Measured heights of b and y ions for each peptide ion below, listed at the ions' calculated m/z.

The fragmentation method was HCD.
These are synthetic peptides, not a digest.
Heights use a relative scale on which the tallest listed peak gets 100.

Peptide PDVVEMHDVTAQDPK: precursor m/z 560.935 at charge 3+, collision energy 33
147.113 11 y1
213.087 36 b2
244.166 100 y2
312.155 18 b3
359.193 3 y3
404.687 2 b7^2+
411.224 4 b4
462.200 16 b8^2+
487.251 2 y4
505.749 6 y9^2+
511.734 5 b9^2+
540.266 5 b5
558.288 4 y5
562.258 2 b10^2+
571.269 3 y10^2+
597.777 2 b11^2+
635.790 5 y11^2+
659.336 8 y6
671.307 3 b6
685.324 7 y12^2+
719.319 2 b13^2+
734.859 6 y13^2+
758.404 5 y7
792.372 9 y14^2+
808.366 1 b7
873.431 9 y8
923.393 3 b8
1010.490 5 y9
1022.461 3 b9
1123.509 2 b10
1141.531 2 y10
1194.546 1 b11
1270.573 2 y11

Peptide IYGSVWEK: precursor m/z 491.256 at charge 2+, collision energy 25
147.113 2 y1
276.155 2 y2
277.155 19 b2
334.176 2 b3
434.714 4 y7^2+
462.235 5 y3
561.303 2 y4
648.335 4 y5
705.357 100 y6
706.356 29 b6
868.420 44 y7

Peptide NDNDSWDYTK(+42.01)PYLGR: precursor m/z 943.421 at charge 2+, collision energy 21
175.119 2 y1
230.077 5 b2
232.140 18 y2
344.120 3 b3
345.224 6 y3
459.147 8 b4
508.288 3 y4
546.179 6 b5
605.341 100 y5
732.258 4 b6
775.446 19 y6
828.886 4 y13^2+
847.285 8 b7
876.494 20 y7
1010.349 5 b8
1039.557 17 y8
1111.396 6 b9
1154.584 27 y9
1281.502 19 b10
1340.663 13 y10
1427.695 9 y11
1541.618 1 b12
1542.722 5 y12
1654.702 3 b13